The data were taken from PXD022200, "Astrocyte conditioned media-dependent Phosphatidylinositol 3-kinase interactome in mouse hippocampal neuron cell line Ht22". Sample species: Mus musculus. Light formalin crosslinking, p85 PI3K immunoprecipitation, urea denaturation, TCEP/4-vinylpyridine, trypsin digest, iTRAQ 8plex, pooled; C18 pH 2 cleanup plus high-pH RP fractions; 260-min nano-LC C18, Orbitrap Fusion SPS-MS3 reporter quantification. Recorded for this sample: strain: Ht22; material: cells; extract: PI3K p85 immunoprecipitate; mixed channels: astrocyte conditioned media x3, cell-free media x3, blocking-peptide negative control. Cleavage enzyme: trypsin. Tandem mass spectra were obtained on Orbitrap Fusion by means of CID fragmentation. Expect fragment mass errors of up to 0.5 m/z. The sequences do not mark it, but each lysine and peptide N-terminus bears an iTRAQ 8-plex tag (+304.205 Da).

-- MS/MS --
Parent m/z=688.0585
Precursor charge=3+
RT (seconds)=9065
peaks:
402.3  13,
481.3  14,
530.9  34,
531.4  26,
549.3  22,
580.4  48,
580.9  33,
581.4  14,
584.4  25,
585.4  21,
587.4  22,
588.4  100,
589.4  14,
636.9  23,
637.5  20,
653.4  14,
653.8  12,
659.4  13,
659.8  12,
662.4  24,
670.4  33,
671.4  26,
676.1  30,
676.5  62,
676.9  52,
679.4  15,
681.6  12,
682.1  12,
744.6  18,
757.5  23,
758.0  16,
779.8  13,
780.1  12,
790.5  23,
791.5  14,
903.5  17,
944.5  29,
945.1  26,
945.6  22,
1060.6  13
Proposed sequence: LNSEAAAVVLQLM[+15.9949]NIR, high
PTMs: oxidation on M13; Theoretical neutral mass: 2061.1559 Da; Mass error: -1.1 ppm; Share of listed intensity explained: 28%; Bonds covered: 6 of 15; Protein match: Insulin receptor substrate 1 (Irs1, P35569); Precursor neutral mass: 2061.154 Da; Residues whose order the peaks leave open: L1-V8, N14-R16
Explained peaks: y3 +NIR 402.3, y4 +M[+15.9949] 549.3, y5 +L 662.4, y6 +Q 790.5, y7 +L 903.5, b8 1060.6, b8(2+) 530.9, b9(2+) +V 580.4, b10(2+) +L 636.9, b15(2+) or b7-NH3 944.5, parent-H2O(3+) 682.1, y6 isotope 791.5